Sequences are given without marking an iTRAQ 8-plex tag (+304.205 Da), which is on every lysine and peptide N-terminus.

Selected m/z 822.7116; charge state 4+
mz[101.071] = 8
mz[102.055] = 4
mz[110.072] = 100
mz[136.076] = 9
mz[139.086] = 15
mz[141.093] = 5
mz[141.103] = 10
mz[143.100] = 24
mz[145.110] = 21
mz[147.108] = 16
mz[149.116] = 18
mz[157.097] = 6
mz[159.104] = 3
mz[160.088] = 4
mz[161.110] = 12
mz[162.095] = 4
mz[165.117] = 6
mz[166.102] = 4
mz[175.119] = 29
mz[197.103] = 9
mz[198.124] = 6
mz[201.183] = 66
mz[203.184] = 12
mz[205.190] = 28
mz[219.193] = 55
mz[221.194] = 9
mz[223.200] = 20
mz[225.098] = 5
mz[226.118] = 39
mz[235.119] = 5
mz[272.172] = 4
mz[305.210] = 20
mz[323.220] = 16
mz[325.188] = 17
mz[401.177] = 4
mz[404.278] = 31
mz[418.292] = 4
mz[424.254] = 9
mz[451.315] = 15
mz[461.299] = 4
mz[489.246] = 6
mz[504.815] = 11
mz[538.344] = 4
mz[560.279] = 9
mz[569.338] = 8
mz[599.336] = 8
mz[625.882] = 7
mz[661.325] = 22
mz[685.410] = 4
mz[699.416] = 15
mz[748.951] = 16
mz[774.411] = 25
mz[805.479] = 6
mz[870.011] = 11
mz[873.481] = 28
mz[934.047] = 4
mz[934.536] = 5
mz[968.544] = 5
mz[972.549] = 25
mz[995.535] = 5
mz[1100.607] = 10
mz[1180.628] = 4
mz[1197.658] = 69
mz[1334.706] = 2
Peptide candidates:
1. VGKDELFVLEQSHPQVVLTAANER [99%]
Modifications: only the fixed ones
Explained intensity: 56%
Backbone bonds with an ion: 19 of 23
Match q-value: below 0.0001
Protein: Fascin (A0A3Q1G616)
Protein positions: 251-274
What each peak is: 110.072: Imm-H | 1197.658: y11 | 226.118: int. PQ | 404.278: b1 | 175.119: y1 | 873.481: y8 | 774.411: y7 | 972.549: y9 | 661.325: y6 | 325.188: int. PQV | 748.951: b8^2+ | 699.416: b7^2+ | 504.815: b4^2+ | 870.011: b10^2+ | 1100.607: y10 | 424.254: int. PQVV | 560.279: y5 | 197.103: int. SH-28 | 569.338: b5^2+ | 101.071: Imm-Q | 599.336: y11^2+ | 625.882: b6^2+ | 489.246: y4 | 198.124: int. PQ-28 | 235.119: int. HP | 968.544: b12-18^2+ | 225.098: int. SH | 102.055: Imm-E | 461.299: b2 | 1180.628: y11-17 | 934.047: b11^2+ | 401.177: y3-17 | 1334.706: y12

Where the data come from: Species of origin: Acanthochromis polyacanthus. The sample: material: whole brain; time: juvenile, 5 weeks old; extract: protein, tryptic peptides, SCX fractionated; mixed channels: control and elevated CO2 (short-term, long-term, inter-generational) for sensitive and tolerant parental phenotypes. Protease: trypsin. MS used: Q Exactive HF.